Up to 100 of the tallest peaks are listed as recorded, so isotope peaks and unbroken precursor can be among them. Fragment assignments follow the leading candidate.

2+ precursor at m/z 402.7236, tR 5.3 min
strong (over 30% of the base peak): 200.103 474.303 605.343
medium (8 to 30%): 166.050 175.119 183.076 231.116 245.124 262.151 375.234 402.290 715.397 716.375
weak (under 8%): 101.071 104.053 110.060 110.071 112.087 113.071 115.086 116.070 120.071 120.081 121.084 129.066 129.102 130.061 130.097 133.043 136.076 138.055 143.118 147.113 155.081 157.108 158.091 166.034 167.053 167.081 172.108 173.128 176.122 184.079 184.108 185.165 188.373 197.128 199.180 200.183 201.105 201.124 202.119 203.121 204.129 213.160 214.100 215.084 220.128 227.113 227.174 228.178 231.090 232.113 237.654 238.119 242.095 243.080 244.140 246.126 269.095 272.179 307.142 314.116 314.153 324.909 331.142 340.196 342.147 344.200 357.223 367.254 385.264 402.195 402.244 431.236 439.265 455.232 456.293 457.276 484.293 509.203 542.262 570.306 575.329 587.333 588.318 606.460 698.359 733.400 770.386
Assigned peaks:
- 101.071: imm. Q
- 104.053: imm. M
- 112.087: imm. R-17
- 157.108: y1-18
- 158.091: y1-17
- 172.108: a2
- 173.128: int(LS-28)
- 175.119: y1
- 176.122: y1 M+1
- 183.076: b2-17
- 184.079: b2-17 M+1
- 185.165: int(VL-28)
- 200.103: b2
- 201.105: b2 M+1
- 201.124: int(LS)
- 203.121: int(MV-28)
- 213.160: int(VL)
- 231.116: int(MV)
- 237.654: y4^2+
- 244.140: y2-18
- 245.124: y2-17
- 246.126: y2-17 M+1
- 262.151: y2
- 314.116: b3-17
- 331.142: b3
- 344.200: int(MVL)
- 357.223: y3-18
- 375.234: y3
- 456.293: y4-18
- 457.276: y4-17
- 474.303: y4
- 587.333: y5-18
- 588.318: y5-17
- 605.343: y5
- 715.397: y6-18
- 716.375: y6-17
- 733.400: y6
Shortlist: {"AQMVLSR": "99%"}
PTMs: none
Chemical formula: C33H61N11O10S
Calculated mass: 803.4324 Da
Mass error: +0.4 ppm
Explained intensity: 80%
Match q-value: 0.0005

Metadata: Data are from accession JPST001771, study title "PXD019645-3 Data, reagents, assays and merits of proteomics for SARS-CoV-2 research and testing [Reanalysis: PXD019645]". Proteins were cut into peptides with trypsin. Note that the instrument was Orbitrap Fusion Lumos.